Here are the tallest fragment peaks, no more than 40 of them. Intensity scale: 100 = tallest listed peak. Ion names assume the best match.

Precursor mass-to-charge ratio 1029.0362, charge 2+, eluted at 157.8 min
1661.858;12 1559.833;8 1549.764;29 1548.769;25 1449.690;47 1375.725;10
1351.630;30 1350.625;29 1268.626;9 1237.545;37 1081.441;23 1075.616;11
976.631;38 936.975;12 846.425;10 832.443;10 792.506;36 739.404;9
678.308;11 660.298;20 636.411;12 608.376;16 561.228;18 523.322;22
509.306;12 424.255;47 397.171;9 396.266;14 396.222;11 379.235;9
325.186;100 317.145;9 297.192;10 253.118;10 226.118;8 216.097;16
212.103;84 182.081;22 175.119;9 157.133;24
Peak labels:
m/z 325.186: int IPN
m/z 424.255: int PNLV
m/z 1449.690: y14
m/z 976.631: b9
m/z 1237.545: y12
m/z 1351.630: y13 isotope
m/z 1549.764: y15 isotope
m/z 1350.625: y13
m/z 1548.769: y15
m/z 157.133: a2
m/z 1081.441: y11
m/z 523.322: int PNLVV
m/z 182.081: y1
m/z 608.376: b6
m/z 216.097: int SGA
m/z 1661.858: y16
m/z 509.306: b5
m/z 636.411: int PNLVVI
m/z 936.975: y18 2+
m/z 396.222: b4
m/z 253.118: y2
m/z 317.145: int TSGA
m/z 397.171: y4
m/z 1559.833: b15
Potential peptides: {"AIPNLVVIRPADGNETSGAY": 0.99}
Modifications: none
Formula: C90H145N25O30
Theoretical neutral mass: 2056.0589 Da
Precursor error: -0.5 ppm
Cleavages seen: 11 of 19
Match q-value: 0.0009
Neutral mass: 2056.058 Da

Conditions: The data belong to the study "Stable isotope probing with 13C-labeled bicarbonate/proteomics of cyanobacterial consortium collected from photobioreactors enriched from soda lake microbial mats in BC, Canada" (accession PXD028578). Stable isotope probing with 13C-bicarbonate combined with metaproteomics was used to follow carbon transfer from the cyanobacterium Candidatus Phormidium alkaliphilum to heterotrophic members of an alkaliphilic soda-lake consortium. Cultures from a stirred photobioreactor received 2% 13C bicarbonate under a 16:8 h light:dark cycle. Samples were taken initially and at the end of each day and night over two days. Cell pellets lysed in SDT buffer with bead beating and heating; FASP tryptic digestion; nanoLC on 50 cm PepMap C18 column, 260 min gradient, Q Exactive Plus Orbitrap; 13C/12C of peptides by Calis-p. Recorded for this sample: organism: cyanobacterial consortium (Candidatus Phormidium alkaliphilum with heterotrophic bacteria); material: cell pellet; treatment: 13C-bicarbonate (2% 13C); setting: stirred photobioreactor, 16:8 h light:dark. Digestion was done with trypsin. The data were collected using HCD fragmentation.